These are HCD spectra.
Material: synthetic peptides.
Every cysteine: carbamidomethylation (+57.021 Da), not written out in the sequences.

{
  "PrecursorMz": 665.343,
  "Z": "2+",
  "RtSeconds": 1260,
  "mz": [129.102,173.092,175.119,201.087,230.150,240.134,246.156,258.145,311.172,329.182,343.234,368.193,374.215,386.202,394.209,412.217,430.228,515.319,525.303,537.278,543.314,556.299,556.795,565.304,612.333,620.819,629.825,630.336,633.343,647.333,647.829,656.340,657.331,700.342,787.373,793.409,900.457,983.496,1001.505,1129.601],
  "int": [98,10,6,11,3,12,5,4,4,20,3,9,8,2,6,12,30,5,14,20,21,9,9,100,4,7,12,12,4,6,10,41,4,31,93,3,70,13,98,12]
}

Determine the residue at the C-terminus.
Arginine (R).

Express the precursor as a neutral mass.
Take the m/z, subtract 1.00728, multiply what remains by 2, and you get 1328.671 Da.

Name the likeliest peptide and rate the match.
AEKTLSYYQAR - almost certain

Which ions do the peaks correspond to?
173.09: a2 | 175.12: y1 | 201.09: b2 | 230.15: int(KT) | 240.13: int(EK-H2O) | 246.16: y2 | 258.15: int(EK) | 311.17: b3-H2O | 329.18: b3 | 343.23: int(KTL) | 374.22: y3 | 412.22: b4-H2O | 430.23: b4 | 515.32: a5 | 525.30: b5-H2O | 537.28: y4 | 543.31: b5 | 556.30: y9-H2O^2 | 556.80: y9-NH3^2 | 565.30: y9^2 | 612.33: b6-H2O | 620.82: y10-H2O^2 | 629.83: y10^2 | 656.34: p-H2O^2 | 700.34: y5 | 787.37: y6 | 793.41: b7 | 900.46: y7 | 983.50: y8-H2O | 1001.51: y8 | 1129.60: y9

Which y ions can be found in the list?
y1, y2, y3, y4, y5, y6, y7, y8, y9 and y10.

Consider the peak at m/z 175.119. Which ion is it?
m/z 175.119 = y1; the last residue (R), charge 1+.

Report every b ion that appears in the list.
b2, b3, b4, b5 and b7.

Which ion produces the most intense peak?
What appears at m/z 565.304 is y9^2, namely the last 9 residues (KTLSYYQAR), charge 2+.